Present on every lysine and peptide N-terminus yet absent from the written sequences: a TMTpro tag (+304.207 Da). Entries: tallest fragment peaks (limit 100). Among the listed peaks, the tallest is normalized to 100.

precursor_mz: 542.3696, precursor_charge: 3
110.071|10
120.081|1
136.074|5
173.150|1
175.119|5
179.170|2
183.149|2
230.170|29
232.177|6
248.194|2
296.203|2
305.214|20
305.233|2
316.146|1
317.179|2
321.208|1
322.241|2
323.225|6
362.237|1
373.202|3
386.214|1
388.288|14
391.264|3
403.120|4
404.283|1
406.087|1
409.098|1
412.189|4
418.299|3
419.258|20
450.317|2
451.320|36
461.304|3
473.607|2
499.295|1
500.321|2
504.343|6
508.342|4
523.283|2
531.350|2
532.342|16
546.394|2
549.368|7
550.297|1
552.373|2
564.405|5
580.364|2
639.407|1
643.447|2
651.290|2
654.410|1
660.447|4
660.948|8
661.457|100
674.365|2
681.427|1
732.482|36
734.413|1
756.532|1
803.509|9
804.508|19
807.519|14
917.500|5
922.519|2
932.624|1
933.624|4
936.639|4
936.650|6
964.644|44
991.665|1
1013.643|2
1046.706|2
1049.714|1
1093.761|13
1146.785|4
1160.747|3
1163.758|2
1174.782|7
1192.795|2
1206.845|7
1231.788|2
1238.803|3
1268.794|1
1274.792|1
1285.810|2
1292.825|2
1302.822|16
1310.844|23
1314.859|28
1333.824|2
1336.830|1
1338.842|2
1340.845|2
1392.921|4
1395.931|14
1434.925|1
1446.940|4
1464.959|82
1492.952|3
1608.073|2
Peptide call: GGLKPLK (prob. 35%); else GGLPKLK (prob. 30%); else VAGKPLK (prob. 10%); else other (prob. 25%)
Observed mass: 1624.087 Da
Peak labels (best match):
451.320: y1
564.405: y2
661.457: y3
1093.761: y4
1206.845: y5
362.237: b1
419.258: b2
532.342: b3
964.644: b4
531.350: b5++
1174.782: b6
546.394: y2-H2O
643.447: y3-H2O
391.264: a2
504.343: a3
936.650: a4
1146.785: a6
756.532: int LKPL
305.214: intact tag

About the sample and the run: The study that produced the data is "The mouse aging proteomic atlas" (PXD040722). Sampled organism(s): Mus musculus. Recorded for this sample: strain: C57BL/6J; genotype: wild type; mixed in run: ages 6, 15, 24 and 30 months. Protease: trypsin. MS/MS acquired on Orbitrap Fusion Lumos.